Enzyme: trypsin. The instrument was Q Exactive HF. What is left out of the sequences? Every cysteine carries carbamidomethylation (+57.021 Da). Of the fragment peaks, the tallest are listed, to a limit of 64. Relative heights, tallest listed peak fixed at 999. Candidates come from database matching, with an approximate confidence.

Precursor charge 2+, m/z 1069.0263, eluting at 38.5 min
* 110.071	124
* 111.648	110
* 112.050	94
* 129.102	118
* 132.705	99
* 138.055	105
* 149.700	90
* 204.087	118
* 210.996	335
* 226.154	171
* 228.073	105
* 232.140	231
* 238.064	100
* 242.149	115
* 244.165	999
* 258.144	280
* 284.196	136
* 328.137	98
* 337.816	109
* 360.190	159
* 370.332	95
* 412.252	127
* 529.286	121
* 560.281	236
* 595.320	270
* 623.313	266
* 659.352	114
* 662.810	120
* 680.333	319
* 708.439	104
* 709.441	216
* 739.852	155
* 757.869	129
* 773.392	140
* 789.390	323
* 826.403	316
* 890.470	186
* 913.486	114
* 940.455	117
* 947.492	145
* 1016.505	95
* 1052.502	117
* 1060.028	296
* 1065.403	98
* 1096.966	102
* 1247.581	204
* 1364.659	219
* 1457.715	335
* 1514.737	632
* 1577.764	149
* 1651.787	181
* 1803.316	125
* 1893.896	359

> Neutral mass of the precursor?
2136.038 Da [(m/z − 1.00728) × 2].

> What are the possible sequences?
{"SAVVEHGPLGGTCVNVGCVPK": 0.99}

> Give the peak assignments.
y2+ = 244.165; y5+ = 560.281; y6+ = 659.352; y7+ = 773.392; y12+ = 1247.581; y14+ = 1457.715; y15+ = 1514.737; y15++ = 757.869; y16+ = 1651.787; y16++ = 826.403; y18++ = 940.455; b3+ = 258.144; b6+ = 623.313; b7+ = 680.333; b9+ = 890.470; b10+ = 947.492; b14+ = 1364.659; b15++ = 739.852; b16+ = 1577.764; b16++ = 789.390; b19+ = 1893.896; y1-H2O+ = 129.102; y2-H2O+ = 226.154; y20-H2O++ = 1016.505; a6+ = 595.320; precursor-H2O++ = 1060.028; imm H = 110.071